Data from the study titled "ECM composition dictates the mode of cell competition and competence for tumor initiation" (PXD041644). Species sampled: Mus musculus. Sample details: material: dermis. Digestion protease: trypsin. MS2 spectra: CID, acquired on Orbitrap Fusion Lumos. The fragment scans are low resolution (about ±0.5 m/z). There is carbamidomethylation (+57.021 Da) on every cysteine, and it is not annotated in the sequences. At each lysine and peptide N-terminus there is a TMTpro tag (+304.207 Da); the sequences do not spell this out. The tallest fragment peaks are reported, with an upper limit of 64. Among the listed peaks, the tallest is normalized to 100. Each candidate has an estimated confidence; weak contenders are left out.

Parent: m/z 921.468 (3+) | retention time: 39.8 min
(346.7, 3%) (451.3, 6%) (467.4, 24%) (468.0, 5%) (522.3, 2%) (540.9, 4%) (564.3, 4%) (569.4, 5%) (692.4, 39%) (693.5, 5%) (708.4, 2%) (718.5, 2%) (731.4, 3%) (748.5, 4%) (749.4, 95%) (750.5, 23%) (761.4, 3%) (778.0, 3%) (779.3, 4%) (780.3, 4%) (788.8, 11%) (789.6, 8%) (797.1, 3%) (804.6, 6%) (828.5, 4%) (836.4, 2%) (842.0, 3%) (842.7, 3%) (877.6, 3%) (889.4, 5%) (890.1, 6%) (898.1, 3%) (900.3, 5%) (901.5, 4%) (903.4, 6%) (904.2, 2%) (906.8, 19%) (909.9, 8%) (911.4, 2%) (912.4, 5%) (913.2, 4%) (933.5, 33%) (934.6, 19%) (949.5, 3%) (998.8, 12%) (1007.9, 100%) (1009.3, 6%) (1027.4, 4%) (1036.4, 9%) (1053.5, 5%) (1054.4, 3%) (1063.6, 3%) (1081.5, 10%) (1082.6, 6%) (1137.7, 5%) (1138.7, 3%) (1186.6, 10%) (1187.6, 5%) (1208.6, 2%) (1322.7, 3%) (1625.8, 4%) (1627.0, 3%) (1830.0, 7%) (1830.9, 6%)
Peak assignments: 451.3 y1 +K; 522.3 y2 +A; 692.4 y4 +P[Oxidation]G; 346.7 y4(2+); 779.3 y5 +S; 836.4 y6 +G; 933.5 y7 +P; 467.4 y7(2+); 540.9 y8(2+) +F; 1137.7 y9 +G; 569.4 y9(2+); 1208.6 y10 +A; 788.8 y14(2+); 1007.9 y19(2+); 564.3 b3 +GSD; 749.4 b5 +GQ; 1186.6 b10; 778.0 b14(2+); 1625.8 b15 +A; 842.0 b16(2+) +G; 1830.0 b17 +F; 1036.4 b20(2+) +PGS; 761.4 y5-18; 1063.6 y8-17; 718.5 b13-18(2+); 804.6 b15-18(2+); 906.8 b17-18(2+) or b17-17(2+); 998.8 y19-18(2+) or y19-17(2+); 693.5 y4 iso1; 750.5 b5 iso1; 934.6 y7 iso1; 1138.7 y9 iso1; 1187.6 b10 iso1; 1627.0 b15 iso1; 1830.9 b17 iso1
Shortlist:
* GSDGQP[Oxidation]GPP[Oxidation]GPP[Oxidation]GTAGFPGSP[Oxidation]GAK [0.40]
* GSDGQPGP[Oxidation]P[Oxidation]GPP[Oxidation]GTAGFPGSP[Oxidation]GAK [0.20]
Too few site-determining ions to place the modification firmly.
Measured neutral mass: 2761.382 Da